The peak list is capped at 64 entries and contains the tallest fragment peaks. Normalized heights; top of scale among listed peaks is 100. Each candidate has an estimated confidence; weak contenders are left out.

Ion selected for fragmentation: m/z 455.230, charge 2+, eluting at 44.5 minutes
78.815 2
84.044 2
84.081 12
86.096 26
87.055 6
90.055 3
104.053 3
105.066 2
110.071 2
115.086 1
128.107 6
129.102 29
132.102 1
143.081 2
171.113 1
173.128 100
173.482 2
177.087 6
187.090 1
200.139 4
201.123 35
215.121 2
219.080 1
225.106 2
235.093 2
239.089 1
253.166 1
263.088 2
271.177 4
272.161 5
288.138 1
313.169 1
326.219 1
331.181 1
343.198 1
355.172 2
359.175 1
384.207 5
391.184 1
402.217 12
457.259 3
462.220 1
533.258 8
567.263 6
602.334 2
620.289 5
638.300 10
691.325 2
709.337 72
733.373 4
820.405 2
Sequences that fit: {"SIAAKMMSA": "99%"}
Modified residues: none; Molecular formula: C37H68N10O12S2; Calculated monoisotopic mass: 908.4460 Da; Matched intensity: 81%; Bond coverage: 6 of 8; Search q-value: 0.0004; Residues whose order the peaks leave open: S1-I2, K5-M6
Fragment ions:
90.06: y1
177.09: y2
567.26: y5
638.30: y6
709.34: y7
355.17: y7^2+
201.12: b2
272.16: b3
343.20: b4
602.33: b6
733.37: b7
820.41: b8
620.29: y6-18
691.33: y7-18
173.13: a2
115.09: int AA-28
143.08: int AA
200.14: int AK
219.08: int MS
235.09: int MM-28
263.09: int MM
271.18: int AAK
331.18: int AKM
391.18: int KMM
402.22: int AAKM
462.22: int AKMM
84.08: imm K-17
86.10: imm L/I
104.05: imm M

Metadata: The sample was obtained from Homo sapiens. Sample conditions: run type: fraction series; strain: SK-N-MC expressing HLA-A*02:01; material: cells; health: Ewing sarcoma; treatment: interferon gamma; dose: 100 IU/mL; time: 24 h; extract: HLA class I peptides (bb7.2 immunoprecipitation); fraction: 7. The peptides were not produced by a protease digestion step. Note that the data were acquired on Orbitrap Fusion with HCD fragmentation.